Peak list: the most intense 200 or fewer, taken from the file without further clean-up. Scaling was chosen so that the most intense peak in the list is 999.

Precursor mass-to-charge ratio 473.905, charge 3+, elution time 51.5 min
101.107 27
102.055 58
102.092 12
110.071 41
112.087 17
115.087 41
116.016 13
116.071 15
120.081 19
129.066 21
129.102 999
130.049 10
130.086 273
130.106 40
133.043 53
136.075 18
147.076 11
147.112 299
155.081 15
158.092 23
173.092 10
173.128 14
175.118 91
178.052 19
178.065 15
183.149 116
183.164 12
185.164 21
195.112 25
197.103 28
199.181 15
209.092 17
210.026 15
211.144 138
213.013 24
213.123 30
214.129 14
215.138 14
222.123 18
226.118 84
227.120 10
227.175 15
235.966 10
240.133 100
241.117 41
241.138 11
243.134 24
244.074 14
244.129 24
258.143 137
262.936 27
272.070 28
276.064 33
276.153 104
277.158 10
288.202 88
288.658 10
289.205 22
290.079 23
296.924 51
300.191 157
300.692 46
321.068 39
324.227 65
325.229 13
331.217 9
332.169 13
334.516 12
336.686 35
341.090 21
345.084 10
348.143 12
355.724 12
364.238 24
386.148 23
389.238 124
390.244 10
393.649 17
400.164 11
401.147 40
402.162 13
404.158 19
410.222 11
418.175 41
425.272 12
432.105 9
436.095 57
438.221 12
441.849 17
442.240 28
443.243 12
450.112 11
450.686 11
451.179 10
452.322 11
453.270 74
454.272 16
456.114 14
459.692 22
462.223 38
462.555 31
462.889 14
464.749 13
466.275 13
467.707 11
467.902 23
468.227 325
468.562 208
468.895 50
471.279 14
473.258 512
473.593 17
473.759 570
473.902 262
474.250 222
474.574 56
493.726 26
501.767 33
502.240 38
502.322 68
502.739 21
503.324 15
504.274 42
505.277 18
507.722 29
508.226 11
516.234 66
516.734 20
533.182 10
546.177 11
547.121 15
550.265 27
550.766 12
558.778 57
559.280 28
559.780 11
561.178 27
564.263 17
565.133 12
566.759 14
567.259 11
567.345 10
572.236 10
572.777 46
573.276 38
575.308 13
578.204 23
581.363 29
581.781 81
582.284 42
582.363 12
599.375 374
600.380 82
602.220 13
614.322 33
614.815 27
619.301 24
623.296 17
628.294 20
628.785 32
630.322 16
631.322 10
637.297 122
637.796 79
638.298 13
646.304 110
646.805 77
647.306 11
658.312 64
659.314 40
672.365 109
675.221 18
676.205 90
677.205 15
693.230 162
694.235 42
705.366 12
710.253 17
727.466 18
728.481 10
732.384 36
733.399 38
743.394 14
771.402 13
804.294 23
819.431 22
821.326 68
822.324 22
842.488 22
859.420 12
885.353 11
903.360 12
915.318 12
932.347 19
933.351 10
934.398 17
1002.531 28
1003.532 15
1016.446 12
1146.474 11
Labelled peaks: y1-18 = 129.102, y5 = 599.375, precursor-17^3 = 468.227, y1 = 147.112, y1-17 = 130.086, precursor^3 = 473.902, precursor-17^3 13C = 468.562, b5 = 693.230, y5^2 = 300.191, internal-PL = 211.144, b2 = 258.143, y3 = 389.238, b10^2 = 637.297, internal-PL-28 = 183.149, y10^2 = 646.304, y2 = 276.153, b2-18 = 240.133, b5-17 = 676.205, y5 13C = 600.380, y9^2 = 581.781, b10^2 13C = 637.796, y10^2 13C = 646.805, internal-PLLE = 453.270, y4 = 502.322, b6 = 821.326, b8^2 = 516.234, internal-PLL = 324.227, immonium E = 102.055, internal-C[Carbamidomethyl]C[Carbamidomethyl]D = 436.095, immonium C(cam) = 133.043, precursor-17^3 13C2 = 468.895, b9^2 = 572.777, y5^2 13C = 300.692, b5 13C = 694.235, y9^2 13C = 582.284, b3 = 418.175, b2-17 = 241.117, y1-18 13C = 130.106, b3-17 = 401.147, internal-C[Carbamidomethyl]C[Carbamidomethyl] = 321.068, b9^2 13C = 573.276, internal-C[Carbamidomethyl]D = 276.064, y8^2 = 501.767, b10-17^2 = 628.785, y5-18 = 581.363, b8-17^2 = 507.722, y8 = 1002.531, internal-EC[Carbamidomethyl]-18 = 272.070, b4-17 = 561.178, a1 = 101.107, y6^2 = 364.238, internal-LE = 243.134, internal-DK = 244.129, b6-17 = 804.294, b4 = 578.204, precursor-18^3 = 467.902, internal-EC[Carbamidomethyl] = 290.079, b7^2 = 459.692, b6 13C = 822.324, y7 = 842.488, b8^2 13C = 516.734, b10-18^2 = 628.294, internal-C[Carbamidomethyl]DK = 404.158, y6 = 727.466, b5-18 = 675.221, b9-17^2 = 564.263, internal-PLLE 13C = 454.272, y8 13C = 1003.532, y4 13C = 503.324, internal-LL = 227.175, b5-17 13C = 677.205, internal-LL-28 = 199.181, internal-LE-28 = 215.138, b6-18^2 = 402.162, internal-PLL 13C = 325.229, b10^2 13C2 = 638.298, y6-17^2 = 355.724, y5-18 13C = 582.363, internal-EC[Carbamidomethyl]C[Carbamidomethyl]D = 565.133, b2-18 13C = 241.138, y10^2 13C2 = 647.306, internal-KPLL = 452.322, b7-18^2 = 450.686, b3-18 = 400.164, b8-17^2 13C = 508.226, internal-EC[Carbamidomethyl]C[Carbamidomethyl] = 450.112, b7-17^2 = 451.179, y2 13C = 277.158, y3 13C = 390.244
Sequences that fit:
1. KEC[Carbamidomethyl]C[Carbamidomethyl]DKPLLEK [99%]
Modified residues: carbamidomethylation on C3 and carbamidomethylation on C4
Calculated monoisotopic mass: 1418.6898 Da
Matched intensity: 63%
Protein: Albumin (ALB, P02769)
Position in protein: 299-309

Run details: The study's record names Homo sapiens and Mus musculus. The peptides come from proteins digested with trypsin. Instrument: Q Exactive.